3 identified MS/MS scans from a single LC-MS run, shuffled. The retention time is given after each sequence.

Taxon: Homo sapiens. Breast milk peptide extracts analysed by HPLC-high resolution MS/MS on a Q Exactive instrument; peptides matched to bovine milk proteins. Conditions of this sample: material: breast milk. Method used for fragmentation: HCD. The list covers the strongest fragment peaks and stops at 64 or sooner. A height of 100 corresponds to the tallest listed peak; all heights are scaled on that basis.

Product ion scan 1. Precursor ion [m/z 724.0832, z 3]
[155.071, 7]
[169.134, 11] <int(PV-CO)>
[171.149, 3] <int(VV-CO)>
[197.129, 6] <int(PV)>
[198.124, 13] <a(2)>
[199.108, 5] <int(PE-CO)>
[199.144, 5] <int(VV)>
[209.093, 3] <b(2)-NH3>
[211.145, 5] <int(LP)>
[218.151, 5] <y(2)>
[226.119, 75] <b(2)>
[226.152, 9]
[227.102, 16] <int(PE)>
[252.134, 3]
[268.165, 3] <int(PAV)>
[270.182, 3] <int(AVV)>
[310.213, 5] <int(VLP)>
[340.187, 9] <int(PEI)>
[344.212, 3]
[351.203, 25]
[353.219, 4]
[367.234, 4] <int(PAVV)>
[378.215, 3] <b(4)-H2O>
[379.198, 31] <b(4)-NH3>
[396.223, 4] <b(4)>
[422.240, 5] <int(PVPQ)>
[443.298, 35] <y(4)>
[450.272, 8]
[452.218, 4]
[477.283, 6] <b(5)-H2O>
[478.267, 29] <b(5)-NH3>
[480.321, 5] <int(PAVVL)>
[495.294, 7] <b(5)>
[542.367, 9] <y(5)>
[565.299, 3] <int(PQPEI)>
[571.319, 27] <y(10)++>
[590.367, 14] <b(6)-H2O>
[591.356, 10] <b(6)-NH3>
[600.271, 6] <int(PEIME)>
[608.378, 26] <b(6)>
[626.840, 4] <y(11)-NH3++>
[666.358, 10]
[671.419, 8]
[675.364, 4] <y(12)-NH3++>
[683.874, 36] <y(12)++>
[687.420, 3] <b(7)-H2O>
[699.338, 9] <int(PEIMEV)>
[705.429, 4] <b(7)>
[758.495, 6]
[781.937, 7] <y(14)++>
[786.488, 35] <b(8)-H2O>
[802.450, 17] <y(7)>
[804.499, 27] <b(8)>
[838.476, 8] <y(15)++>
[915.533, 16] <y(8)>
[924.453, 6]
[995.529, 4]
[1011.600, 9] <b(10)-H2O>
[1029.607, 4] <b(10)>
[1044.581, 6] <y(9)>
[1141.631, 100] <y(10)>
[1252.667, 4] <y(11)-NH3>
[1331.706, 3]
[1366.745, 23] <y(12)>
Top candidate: QPAVVLPVPQPEIMEVPKAK (near certain, 99%)
tR = 58.2 min

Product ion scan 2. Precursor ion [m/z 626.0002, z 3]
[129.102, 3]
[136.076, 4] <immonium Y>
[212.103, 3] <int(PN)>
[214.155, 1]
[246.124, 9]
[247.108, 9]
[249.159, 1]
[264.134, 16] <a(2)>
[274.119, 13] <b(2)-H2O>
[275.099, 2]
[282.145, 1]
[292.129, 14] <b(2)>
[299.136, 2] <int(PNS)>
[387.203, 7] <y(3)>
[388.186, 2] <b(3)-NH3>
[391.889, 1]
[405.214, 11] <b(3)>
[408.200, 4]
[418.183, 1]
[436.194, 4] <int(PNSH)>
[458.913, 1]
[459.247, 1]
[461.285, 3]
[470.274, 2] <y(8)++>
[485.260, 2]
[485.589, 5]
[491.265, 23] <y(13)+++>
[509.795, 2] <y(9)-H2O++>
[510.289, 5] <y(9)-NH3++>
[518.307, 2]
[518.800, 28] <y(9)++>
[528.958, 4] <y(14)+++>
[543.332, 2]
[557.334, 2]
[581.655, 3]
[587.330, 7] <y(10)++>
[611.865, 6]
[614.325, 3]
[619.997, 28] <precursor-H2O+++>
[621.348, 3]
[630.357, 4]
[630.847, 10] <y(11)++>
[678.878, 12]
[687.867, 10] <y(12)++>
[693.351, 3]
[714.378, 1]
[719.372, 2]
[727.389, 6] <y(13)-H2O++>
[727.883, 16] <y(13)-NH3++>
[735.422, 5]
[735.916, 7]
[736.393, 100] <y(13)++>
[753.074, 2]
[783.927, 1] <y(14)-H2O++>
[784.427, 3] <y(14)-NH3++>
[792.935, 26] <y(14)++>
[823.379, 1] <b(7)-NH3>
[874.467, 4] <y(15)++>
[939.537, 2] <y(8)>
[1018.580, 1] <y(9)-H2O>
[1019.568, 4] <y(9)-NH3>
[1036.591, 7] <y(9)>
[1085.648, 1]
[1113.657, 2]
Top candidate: QYLPNSHPPTVVRRPN[Deamidated] (near certain, 99%)
tR = 20.9 min

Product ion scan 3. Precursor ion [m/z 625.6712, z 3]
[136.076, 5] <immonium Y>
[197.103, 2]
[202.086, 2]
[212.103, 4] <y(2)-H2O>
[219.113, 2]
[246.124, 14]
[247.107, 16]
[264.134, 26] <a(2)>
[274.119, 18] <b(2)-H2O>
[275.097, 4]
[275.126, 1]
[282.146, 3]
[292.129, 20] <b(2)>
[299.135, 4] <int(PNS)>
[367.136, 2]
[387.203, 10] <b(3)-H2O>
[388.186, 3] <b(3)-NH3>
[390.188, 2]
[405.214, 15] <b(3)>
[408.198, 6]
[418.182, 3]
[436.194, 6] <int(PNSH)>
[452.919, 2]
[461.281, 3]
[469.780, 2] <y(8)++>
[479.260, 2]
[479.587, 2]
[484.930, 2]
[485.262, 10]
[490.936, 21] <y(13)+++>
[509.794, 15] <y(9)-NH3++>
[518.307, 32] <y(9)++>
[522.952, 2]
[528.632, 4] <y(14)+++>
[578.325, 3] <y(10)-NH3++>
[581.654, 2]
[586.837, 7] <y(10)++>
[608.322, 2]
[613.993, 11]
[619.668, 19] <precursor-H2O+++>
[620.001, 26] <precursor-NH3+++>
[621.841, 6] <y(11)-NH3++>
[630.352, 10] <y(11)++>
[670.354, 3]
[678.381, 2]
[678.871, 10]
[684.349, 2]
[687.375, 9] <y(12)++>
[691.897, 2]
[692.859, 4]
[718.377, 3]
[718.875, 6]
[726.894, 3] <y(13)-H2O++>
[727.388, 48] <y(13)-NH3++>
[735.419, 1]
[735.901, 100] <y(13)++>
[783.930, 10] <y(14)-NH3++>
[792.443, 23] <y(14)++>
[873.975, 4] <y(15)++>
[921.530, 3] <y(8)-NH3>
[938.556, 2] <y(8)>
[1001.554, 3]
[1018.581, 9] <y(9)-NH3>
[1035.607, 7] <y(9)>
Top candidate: QYLPNSHPPTVVRRPN (near certain, 99%)
tR = 20.4 min